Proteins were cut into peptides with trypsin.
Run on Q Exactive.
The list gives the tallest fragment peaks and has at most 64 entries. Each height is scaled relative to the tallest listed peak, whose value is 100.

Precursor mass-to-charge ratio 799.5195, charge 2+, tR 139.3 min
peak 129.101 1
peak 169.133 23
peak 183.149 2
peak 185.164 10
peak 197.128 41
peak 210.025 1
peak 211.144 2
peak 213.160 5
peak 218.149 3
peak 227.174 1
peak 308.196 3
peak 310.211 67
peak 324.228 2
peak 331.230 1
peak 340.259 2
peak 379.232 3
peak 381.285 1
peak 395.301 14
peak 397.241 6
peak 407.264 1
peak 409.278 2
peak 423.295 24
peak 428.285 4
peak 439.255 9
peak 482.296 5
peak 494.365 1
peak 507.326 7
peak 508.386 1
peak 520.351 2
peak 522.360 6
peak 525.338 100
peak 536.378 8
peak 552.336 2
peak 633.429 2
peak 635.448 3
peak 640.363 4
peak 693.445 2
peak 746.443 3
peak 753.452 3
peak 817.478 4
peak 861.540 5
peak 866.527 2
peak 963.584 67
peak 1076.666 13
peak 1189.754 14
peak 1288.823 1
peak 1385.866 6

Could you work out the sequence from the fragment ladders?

In neutral form, the 2+ precursor at m/z 799.5195 has a mass of 1597.024 Da.

The y series is read from the C-terminus and starts from water plus a proton (19.018):
y2 218.149: +199.131 = tentatively A + K, order unknown
y3 331.230: +113.081 = L/I
y4 428.285: +97.055 = P
y5 525.338: +97.053 = P
y6 640.363: +115.025 = D
y7 753.452: +113.089 = L/I
y8 866.527: +113.075 = L/I
y9 963.584: +97.057 = P
y10 1076.666: +113.082 = L/I
y11 1189.754: +113.088 = L/I
y12 1288.823: +99.069 = V
y13 1385.866: +97.043 = P
The gap from the last y ion to the whole peptide (MH+) is 212.17, which corresponds to tentatively L/I + V, order unknown

b ladder, read from the N-terminal end, beginning with a proton (1.007):
b2 213.160: +212.153 = tentatively L/I + V, order unknown
b3 310.211: +97.051 = P
b4 409.278: +99.067 = V
b5 522.360: +113.082 = L/I
b6 635.448: +113.088 = L/I

Result: [gap 212.153]PVLLPLLDPPL[gap 199.131], incomplete where a mass is shown. Read L as L or I.

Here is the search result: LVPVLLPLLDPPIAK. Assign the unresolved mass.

The gap of 212.153 is LV, calculated 212.152.
The gap of 199.131 is AK, calculated 199.132.
Whole peptide: calculated 1597.022 Da, measured 1597.024.

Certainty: 0.99
Ion assignments: 525.338 = y5 | 310.211 = b3 | 963.584 = y9 | 197.128 = internal VP | 423.295 = internal PVLL | 169.133 = internal VP-CO | 1189.754 = y11 | 1076.666 = y10 | 185.164 = a2 | 439.255 = internal PLLD | 1385.866 = y13 | 522.360 = b5 | 213.160 = b2 | 482.296 = y9^2 | 640.363 = y6 | 428.285 = y4 | 635.448 = b6 | 753.452 = y7 | 308.196 = internal PPI | 379.232 = internal PPIA | 218.149 = y2 | 183.149 = internal LP-CO | 211.144 = internal LP | 409.278 = b4 | 866.527 = y8 | 633.429 = internal PVLLPL | 324.228 = internal LLP | 693.445 = y13^2 | 520.351 = internal PVLLP | 227.174 = internal LL | 381.285 = a4 | 1288.823 = y12 | 129.101 = y1-H2O | 494.365 = a5 | 331.230 = y3